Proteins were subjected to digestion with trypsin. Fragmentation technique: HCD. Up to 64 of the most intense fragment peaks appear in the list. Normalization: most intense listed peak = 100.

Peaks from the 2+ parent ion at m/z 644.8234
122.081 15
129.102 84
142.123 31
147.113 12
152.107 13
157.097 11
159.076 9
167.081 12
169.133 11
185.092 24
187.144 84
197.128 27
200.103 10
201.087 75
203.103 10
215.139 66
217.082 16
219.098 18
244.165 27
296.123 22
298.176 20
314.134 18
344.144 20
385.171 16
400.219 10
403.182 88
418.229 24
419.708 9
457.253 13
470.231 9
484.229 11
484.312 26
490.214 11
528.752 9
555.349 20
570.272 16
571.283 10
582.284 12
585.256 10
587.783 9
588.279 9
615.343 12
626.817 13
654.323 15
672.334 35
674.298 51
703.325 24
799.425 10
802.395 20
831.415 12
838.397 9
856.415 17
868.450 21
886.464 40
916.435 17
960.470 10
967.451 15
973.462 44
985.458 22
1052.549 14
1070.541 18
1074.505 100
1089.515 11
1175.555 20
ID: LTTGNKPSSPSEA - 99%
Chemical formula: C53H89N15O22; Calculated mass: 1287.6307 Da; Precursor error: +1.2 ppm; Explained intensity: 61%; Cleavages seen: 9 of 12; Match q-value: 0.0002; Observed mass: 1287.632 Da
Assignments:
122.081 15 ?
129.102 84 ?
142.123 31 ?
147.113 12 ?
152.107 13 ?
157.097 11 int PS-CO
159.076 9 int TG
167.081 12 int PS-H2O
169.133 11 ?
185.092 24 int PS
187.144 84 a2
197.128 27 b2-H2O
200.103 10 ?
201.087 75 y2-H2O
203.103 10 int TT
215.139 66 b2
217.082 16 int SE
219.098 18 y2
244.165 27 ?
296.123 22 int PSE-H2O
298.176 20 b3-H2O
314.134 18 int PSE
344.144 20 ?
385.171 16 y4-H2O
400.219 10 b8++
403.182 88 y4
418.229 24 ?
419.708 9 ?
457.253 13 ?
470.231 9 ?
484.229 11 ?
484.312 26 ?
490.214 11 y5
528.752 9 y11-H2O++
555.349 20 ?
570.272 16 ?
571.283 10 ?
582.284 12 ?
585.256 10 ?
587.783 9 ?
588.279 9 y12++
615.343 12 b6
626.817 13 ?
654.323 15 ?
672.334 35 ?
674.298 51 y7
703.325 24 ?
799.425 10 b8
802.395 20 y8
831.415 12 ?
838.397 9 ?
856.415 17 ?
868.450 21 b9-H2O
886.464 40 b9
916.435 17 y9
960.470 10 ?
967.451 15 ?
973.462 44 y10
985.458 22 ?
1052.549 14 ?
1070.541 18 b11
1074.505 100 y11
1089.515 11 ?
1175.555 20 y12